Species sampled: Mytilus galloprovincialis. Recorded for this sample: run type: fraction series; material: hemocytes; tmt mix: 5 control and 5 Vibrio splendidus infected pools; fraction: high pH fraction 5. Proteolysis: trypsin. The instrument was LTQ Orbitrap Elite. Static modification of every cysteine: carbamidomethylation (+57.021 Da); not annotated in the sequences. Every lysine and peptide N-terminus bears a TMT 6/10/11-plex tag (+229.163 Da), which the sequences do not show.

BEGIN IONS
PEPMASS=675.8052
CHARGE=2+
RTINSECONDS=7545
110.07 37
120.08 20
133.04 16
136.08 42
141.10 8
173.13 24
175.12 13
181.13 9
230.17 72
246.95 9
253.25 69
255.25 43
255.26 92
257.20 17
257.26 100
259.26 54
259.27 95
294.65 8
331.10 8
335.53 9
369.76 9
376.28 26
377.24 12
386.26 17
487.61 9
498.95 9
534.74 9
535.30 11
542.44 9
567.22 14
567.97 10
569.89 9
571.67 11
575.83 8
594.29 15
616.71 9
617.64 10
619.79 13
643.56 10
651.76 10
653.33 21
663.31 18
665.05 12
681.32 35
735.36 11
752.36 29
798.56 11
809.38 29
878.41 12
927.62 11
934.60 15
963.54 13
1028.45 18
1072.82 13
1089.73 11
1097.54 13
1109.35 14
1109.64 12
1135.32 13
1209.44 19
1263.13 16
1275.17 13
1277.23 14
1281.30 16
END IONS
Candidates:
* FCGSAGCSLY	about even, 60%
* anything else	about even, 40%
Measured neutral mass: 1349.596 Da
Ions assigned: immonium F at 120.08 | immonium C(cam) at 133.04 | immonium Y at 136.08 | tag ion at 230.17 | b1 at 377.24 | b3 at 594.29 | a4 at 653.33 | b4-H2O at 663.31 | b4 at 681.32 | b5 at 752.36 | b6 at 809.38